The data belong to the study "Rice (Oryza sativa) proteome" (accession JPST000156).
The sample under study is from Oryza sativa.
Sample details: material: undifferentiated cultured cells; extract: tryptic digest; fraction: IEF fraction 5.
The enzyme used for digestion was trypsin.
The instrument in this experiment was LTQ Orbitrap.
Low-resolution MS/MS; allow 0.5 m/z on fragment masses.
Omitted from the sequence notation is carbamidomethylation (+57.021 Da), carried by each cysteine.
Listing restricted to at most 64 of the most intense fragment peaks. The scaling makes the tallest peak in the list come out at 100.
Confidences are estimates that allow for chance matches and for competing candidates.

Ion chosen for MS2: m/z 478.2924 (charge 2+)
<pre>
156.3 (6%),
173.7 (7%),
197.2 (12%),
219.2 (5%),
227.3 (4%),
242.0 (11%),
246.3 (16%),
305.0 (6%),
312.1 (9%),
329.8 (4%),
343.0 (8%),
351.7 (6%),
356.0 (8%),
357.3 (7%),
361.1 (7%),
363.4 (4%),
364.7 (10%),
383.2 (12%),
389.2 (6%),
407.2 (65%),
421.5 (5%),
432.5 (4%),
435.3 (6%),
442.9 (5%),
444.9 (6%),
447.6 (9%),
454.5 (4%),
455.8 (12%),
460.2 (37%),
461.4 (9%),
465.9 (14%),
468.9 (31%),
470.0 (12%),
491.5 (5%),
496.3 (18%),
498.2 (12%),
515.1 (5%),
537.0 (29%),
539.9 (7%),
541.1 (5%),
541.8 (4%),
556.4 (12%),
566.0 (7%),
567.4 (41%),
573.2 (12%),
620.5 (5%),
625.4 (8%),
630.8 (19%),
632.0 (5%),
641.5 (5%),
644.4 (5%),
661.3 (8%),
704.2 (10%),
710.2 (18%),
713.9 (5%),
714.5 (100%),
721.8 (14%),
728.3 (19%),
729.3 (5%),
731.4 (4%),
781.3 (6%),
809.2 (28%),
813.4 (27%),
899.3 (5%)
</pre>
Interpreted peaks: 246.3 y2+ | 383.2 y3+ | 496.3 y4+ | 567.4 y5+ | 714.5 y6+ | 813.4 y7+ | 407.2 y7++ | 242.0 b3+ | 389.2 b4+ | 460.2 b5+ | 573.2 b6+ | 710.2 b7+ | 468.9 parent-H2O++
Ranking:
- AAVFALHVK: secure, 99%
Modified residues: none | Elemental formula: C46H74N12O10 | Calculated mass: 954.5651 Da | Precursor error: +5.4 ppm | Bond coverage: 6 of 8